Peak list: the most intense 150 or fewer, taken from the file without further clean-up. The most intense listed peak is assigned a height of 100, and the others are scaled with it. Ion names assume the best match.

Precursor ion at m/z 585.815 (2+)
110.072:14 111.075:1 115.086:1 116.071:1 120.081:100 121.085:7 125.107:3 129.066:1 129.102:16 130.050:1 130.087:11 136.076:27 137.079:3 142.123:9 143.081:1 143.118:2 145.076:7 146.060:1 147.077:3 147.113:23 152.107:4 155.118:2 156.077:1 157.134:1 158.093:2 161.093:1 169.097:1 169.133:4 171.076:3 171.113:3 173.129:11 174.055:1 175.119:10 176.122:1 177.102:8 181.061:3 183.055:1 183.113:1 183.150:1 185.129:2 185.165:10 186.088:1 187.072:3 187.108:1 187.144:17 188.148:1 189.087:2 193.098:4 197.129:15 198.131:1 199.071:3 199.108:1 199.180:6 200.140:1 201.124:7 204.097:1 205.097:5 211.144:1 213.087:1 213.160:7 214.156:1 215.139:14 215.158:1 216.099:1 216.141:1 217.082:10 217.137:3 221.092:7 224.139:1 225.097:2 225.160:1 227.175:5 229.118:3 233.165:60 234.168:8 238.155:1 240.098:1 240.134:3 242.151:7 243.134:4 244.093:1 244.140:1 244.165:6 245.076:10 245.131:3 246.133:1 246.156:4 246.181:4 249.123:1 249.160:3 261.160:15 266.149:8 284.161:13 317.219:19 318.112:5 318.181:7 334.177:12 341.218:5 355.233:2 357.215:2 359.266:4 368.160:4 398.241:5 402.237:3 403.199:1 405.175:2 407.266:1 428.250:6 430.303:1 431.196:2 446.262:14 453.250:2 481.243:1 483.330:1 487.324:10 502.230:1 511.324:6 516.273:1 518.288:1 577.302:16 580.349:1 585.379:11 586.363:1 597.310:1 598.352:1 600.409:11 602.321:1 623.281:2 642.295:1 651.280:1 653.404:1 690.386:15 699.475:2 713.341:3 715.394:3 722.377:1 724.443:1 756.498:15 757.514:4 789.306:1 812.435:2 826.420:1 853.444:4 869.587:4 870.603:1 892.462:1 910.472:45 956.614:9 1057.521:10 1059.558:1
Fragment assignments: 147.113 y1+ +K, 317.219 y3+ +GL, 446.262 y4+ +E, 577.302 y5+ +M, 690.386 y6+ +L, 853.444 y7+ +Y, 910.472 y8+ +G, 261.160 b2+ +LF, 318.181 b3+ +G, 481.243 b4+ +Y, 129.102 y1-H2O+, 130.087 y1-NH3+, 428.250 y4-H2O+, 892.462 y8-H2O+, 233.165 a2+, 453.250 a4+, 143.118 int(GL-CO), 171.113 int(GL), 177.102 int(FG-CO), 187.072 int(EG), 193.098 int(GY-CO), 205.097 int(FG), 217.137 int(LM-CO), 221.092 int(GY), 245.131 int(LM), 318.112 int(MEG), 334.177 int(GYL), 368.160 int(FGY), 431.196 int(LMEG), 120.081 F immonium, 136.076 Y immonium, 121.085 F immonium iso1, 137.079 Y immonium iso1, 234.168 a2+ iso1, 246.133 int(LM) iso1
Possible sequences:
* LFGYLMEGLK	very strong
Molecular formula: C56H87N11O14S; Calculated mass: 1169.6155 Da; Matched intensity: 53%; Cleavages seen: 7 of 9; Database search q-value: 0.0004

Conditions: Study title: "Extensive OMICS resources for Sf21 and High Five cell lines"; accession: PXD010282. Organisms in this study: Spodoptera frugiperda and Trichoplusia ni. Conditions of this sample: strain: Sf21; material: cells; extract: tryptic peptides, high pH reversed-phase prefractionated; method: MaxQuant Andromeda peak list, HCD FTMS. enzyme=trypsin. Fragment m/z values are singly charged equivalents where a charge could be assigned, and as recorded otherwise.